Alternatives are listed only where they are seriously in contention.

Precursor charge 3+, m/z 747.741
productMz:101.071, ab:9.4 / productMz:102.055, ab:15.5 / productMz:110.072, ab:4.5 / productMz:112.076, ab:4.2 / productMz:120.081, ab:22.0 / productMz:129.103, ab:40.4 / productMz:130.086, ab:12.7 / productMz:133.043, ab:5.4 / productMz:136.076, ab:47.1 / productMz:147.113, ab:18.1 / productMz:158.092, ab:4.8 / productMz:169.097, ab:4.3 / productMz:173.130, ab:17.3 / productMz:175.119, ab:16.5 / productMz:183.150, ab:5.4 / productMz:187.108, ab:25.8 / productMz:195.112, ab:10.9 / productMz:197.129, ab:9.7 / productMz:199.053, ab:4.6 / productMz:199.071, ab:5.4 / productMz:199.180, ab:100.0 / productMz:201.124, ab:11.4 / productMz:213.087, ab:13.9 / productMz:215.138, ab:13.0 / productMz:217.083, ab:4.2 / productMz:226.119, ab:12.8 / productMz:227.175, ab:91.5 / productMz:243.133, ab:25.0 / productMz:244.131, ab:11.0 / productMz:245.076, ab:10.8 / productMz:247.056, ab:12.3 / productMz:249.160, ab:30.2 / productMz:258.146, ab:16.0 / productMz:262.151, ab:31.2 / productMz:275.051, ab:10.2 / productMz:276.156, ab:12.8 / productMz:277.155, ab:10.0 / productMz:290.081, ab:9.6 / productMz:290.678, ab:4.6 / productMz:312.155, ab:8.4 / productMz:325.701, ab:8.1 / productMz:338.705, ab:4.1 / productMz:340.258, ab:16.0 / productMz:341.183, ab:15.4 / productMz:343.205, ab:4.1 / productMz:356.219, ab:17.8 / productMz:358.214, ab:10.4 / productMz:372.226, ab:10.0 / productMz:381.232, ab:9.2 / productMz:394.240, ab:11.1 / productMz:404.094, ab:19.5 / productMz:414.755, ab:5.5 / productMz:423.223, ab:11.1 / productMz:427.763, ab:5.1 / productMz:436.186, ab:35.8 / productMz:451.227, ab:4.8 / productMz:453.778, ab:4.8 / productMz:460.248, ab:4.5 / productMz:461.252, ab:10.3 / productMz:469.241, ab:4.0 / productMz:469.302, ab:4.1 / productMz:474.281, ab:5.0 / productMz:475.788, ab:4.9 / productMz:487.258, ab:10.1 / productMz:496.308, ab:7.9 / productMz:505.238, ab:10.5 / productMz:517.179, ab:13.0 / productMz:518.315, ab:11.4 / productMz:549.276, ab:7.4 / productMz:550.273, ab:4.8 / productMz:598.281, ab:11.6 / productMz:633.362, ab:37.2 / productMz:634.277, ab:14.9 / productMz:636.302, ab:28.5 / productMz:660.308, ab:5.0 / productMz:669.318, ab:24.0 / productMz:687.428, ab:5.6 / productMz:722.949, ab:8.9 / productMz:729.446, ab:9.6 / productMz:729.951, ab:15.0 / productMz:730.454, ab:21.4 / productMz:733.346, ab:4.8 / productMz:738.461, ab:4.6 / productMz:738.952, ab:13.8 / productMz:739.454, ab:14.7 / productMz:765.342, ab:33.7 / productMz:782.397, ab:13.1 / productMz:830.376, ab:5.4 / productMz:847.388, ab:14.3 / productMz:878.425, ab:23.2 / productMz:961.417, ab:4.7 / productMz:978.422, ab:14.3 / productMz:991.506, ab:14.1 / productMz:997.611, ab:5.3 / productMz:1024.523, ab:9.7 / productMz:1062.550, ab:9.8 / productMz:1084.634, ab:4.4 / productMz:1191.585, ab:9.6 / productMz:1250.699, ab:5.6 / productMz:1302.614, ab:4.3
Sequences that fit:
1. LLILEPDKQEALIESLC(cam)EK [secure, 99%]
Monoisotopic mass: 2240.1974 Da | Order not shown by the fragments: L4-Q9
Explained peaks: Q immonium at 101.071, E immonium at 102.055, y(1)-H2O at 129.103, y(1)-NH3 at 130.086, C(cam) immonium at 133.043, y(1) at 147.113, a(2) at 199.180, b(2) at 227.175, y(2)-H2O at 258.146, y(2) at 276.156, b(3) at 340.258, internal PDK at 341.183, internal ILE at 356.219, y(3) at 436.186, internal PDKQ at 469.241, internal LILE at 469.302, y(8)-H2O(2+) at 487.258, y(4) at 549.276, internal PDKQE at 598.281, y(5) at 636.302, internal PDKQEA at 669.318, y(6) at 765.342, y(7) at 878.425, y(8) at 991.506, y(9) at 1062.550, y(10) at 1191.585, b(11) at 1250.699, y(11)-NH3 at 1302.614

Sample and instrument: In terms of species, the sample is from Homo sapiens. Recorded for this sample: strain: primary human umbilical vein endothelial cells (HUVEC); material: cells; extract: nuclear protein fraction; treatment: untreated control; method: Q Exactive, data-dependent label-free. The peptide ions were fragmented by HCD.